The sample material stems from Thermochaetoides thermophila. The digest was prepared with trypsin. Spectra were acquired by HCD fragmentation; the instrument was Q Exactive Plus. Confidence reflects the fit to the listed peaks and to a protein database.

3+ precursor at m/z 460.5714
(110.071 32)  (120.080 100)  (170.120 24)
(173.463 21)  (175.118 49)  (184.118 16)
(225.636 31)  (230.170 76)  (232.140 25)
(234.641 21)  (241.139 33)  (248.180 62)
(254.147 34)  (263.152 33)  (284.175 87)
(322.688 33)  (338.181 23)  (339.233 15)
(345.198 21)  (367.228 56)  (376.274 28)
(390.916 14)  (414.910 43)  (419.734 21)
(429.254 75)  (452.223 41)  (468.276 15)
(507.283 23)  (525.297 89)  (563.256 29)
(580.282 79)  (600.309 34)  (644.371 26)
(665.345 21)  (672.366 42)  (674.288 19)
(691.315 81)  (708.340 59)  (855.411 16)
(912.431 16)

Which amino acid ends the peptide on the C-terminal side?
That is arginine (R).

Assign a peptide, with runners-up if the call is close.
- [TMT6plex]-HTGFQQNYR: firm, 99%

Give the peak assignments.
m/z 175.118: y1 +R
m/z 338.181: y2 +Y
m/z 452.223: y3 +N
m/z 580.282: y4 +Q
m/z 708.340: y5 +Q
m/z 855.411: y6 +F
m/z 912.431: y7 +G
m/z 367.228: b1 +[TMT6plex]-H
m/z 184.118: b1^2
m/z 468.276: b2 +T
m/z 234.641: b2^2
m/z 525.297: b3 +G
m/z 263.152: b3^2
m/z 672.366: b4 +F
m/z 563.256: y4-NH3
m/z 691.315: y5-NH3
m/z 225.636: b2-H2O^2
m/z 507.283: b3-H2O
m/z 254.147: b3-H2O^2
m/z 339.233: a1
m/z 644.371: a4
m/z 110.071: Imm-H
m/z 120.080: Imm-F
m/z 230.170: tag ion

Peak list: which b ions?
b1, b2, b3 and b4.

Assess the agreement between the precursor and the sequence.
The error is -1.5 ppm relative to the theoretical m/z of 460.5721.